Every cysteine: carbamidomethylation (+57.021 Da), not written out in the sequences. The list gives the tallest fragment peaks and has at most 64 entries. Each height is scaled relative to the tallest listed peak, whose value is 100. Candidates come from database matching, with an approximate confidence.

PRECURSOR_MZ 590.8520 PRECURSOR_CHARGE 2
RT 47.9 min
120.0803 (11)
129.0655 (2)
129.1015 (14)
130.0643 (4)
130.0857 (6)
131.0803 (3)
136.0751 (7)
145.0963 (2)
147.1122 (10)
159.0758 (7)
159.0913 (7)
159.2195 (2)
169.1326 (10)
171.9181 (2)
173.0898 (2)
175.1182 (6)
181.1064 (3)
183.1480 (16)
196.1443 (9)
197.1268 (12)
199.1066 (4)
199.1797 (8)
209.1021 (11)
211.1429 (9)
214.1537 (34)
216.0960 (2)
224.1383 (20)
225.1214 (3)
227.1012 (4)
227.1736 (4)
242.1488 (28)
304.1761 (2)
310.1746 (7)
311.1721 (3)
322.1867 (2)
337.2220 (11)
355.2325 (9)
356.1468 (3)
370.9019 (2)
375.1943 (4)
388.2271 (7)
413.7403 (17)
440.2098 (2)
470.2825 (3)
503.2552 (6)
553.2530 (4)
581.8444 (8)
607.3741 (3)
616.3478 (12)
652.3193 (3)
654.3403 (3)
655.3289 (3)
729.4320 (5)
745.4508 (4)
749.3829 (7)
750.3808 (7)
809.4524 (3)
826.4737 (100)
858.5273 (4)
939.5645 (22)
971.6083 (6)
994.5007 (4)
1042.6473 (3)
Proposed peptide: QIIPIIDVNR - very likely, 90%
Molecular formula: C53H93N15O15
Theoretical neutral mass: 1179.6976 Da
Matched intensity: 58%
Protein match: ubiquitinyl hydrolase 1 (otub-2, Q9N4T5)
Protein positions: 309-318
Protein's organism: Caenorhabditis elegans
Measured neutral mass: 1179.689 Da
Fragment ions:
826.4737  y7
214.1537  a2
242.1488  b2
939.5645  y8
224.1383  b2-H2O
413.7403  y7^2
183.1480  int IP-CO
337.2220  b3-H2O
355.2325  b3
211.1429  int IP
199.1797  int II-CO
581.8444  parent-H2O^2
388.2271  y3
175.1182  y1
503.2552  y4
227.1736  int II
809.4524  y7-NH3
225.1214  b2-NH3
470.2825  y8^2

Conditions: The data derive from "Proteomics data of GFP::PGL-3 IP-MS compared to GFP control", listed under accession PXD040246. The sample was taken from Caenorhabditis elegans. Recorded for this sample: material: embryos; treatment: heat stress (26 °C); extract: GFP-Trap immunoprecipitation. The proteins had been digested by trypsin. The measurements used Orbitrap Exploris 480 as the mass spectrometer and HCD for fragmentation.